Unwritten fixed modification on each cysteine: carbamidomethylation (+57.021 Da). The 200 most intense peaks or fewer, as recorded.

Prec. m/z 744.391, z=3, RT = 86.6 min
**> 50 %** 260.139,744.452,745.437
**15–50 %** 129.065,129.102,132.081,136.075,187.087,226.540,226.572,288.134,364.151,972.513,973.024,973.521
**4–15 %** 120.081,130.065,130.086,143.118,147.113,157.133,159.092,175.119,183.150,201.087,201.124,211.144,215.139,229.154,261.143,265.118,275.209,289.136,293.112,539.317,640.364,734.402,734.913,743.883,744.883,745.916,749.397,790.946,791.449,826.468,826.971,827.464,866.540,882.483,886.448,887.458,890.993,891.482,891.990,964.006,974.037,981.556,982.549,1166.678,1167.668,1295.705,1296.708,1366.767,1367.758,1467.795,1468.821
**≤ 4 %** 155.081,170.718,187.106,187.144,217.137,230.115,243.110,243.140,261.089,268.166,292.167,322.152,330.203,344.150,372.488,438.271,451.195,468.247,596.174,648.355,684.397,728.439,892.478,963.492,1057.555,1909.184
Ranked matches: {"TWYEALTAEGKDLLTTYKK": "99%"}
Modifications: none | Elemental formula: C103H159N23O32 | Bond coverage: 15 of 18 | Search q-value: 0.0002 | Protein match: PpiC domain-containing protein (Ferpe_1476, H9UDF2) | Species: Fervidobacterium pennivorans | Order taken from the database: T1-W2, G10-K11
Peak assignments: 129.102 -> y1-18 | 130.086 -> y1-17 | 136.075 -> imm(Y) | 147.113 -> y1 | 159.092 -> imm(W) | 187.144 -> internal LT-28 | 201.087 -> internal EA | 215.139 -> internal LT | 260.139 -> a2 | 261.143 -> a2 isotope | 265.118 -> internal TY | 275.209 -> y2 | 288.134 -> b2 | 289.136 -> b2 isotope | 292.167 -> internal YK | 293.112 -> internal YE | 364.151 -> internal YEA | 438.271 -> y3 | 451.195 -> b3 | 539.317 -> y4 | 640.364 -> y5 | 648.355 -> y11^2+ | 734.402 -> y13^2+ | 790.946 -> y14^2+ | 791.449 -> y14^2+ isotope | 826.468 -> y15^2+ | 826.971 -> y15^2+ isotope | 866.540 -> y7 | 882.483 -> y16-17^2+ | 890.993 -> y16^2+ | 963.492 -> y17-18^2+ | 964.006 -> y17-17^2+ | 972.513 -> y17^2+ | 981.556 -> y8 | 1166.678 -> y10 | 1295.705 -> y11 | 1296.708 -> y11 isotope | 1366.767 -> y12 | 1467.795 -> y13

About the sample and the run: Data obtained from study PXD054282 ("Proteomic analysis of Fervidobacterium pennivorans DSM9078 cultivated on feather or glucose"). Sample: Fervidobacterium pennivorans DSM 9078. Sample details: strain: DSM 9078; genome: CP003260. Proteolysis was carried out with trypsin. The peptides were measured on Orbitrap Exploris 480.